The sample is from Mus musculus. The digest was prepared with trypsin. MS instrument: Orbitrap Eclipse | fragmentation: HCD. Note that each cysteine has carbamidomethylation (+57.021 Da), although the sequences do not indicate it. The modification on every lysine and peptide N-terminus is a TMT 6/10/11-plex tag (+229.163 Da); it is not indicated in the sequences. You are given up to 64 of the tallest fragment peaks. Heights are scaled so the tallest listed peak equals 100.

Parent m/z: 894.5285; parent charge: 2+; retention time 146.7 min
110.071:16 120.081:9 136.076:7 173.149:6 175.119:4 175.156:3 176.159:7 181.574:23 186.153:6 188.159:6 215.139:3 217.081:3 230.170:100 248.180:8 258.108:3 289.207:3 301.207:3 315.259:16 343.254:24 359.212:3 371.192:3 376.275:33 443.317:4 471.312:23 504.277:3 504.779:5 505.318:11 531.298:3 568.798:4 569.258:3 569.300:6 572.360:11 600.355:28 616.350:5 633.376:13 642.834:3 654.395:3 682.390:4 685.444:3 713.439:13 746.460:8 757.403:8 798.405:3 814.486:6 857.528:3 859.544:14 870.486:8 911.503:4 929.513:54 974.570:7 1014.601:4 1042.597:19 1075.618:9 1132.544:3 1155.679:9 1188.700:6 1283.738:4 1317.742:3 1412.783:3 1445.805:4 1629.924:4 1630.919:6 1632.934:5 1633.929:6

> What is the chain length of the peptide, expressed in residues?
Its length is 11 residues.

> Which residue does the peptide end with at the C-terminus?
K = lysine.

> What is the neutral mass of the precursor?
The m/z less the proton mass (1.00728), all multiplied by 2, is 1787.042 Da.

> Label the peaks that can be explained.
internal-LT (215.139) | internal-TD (217.081) | whole tag (230.170) | internal-QE (258.108) | a1 (315.259) | b1 (343.254) | internal-QEL (371.192) | y1 (376.275) | a2 (443.317) | b2 (471.312) | y2 (505.318) | a3 (572.360) | b3 (600.355) | y3-NH3 (616.350) | y3 (633.376) | a4 (685.444) | b4 (713.439) | y4 (746.460) | b5 (814.486) | y5 (859.544) | b6-H2O (911.503) | b6 (929.513) | y6 (974.570) | a7 (1014.601) | b7 (1042.597) | y7 (1075.618) | b8 (1155.679) | y8 (1188.700) | b9 (1283.738) | y9 (1317.742) | b10 (1412.783) | y10 (1445.805)

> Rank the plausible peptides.
LQELTDLLQEK (very strong)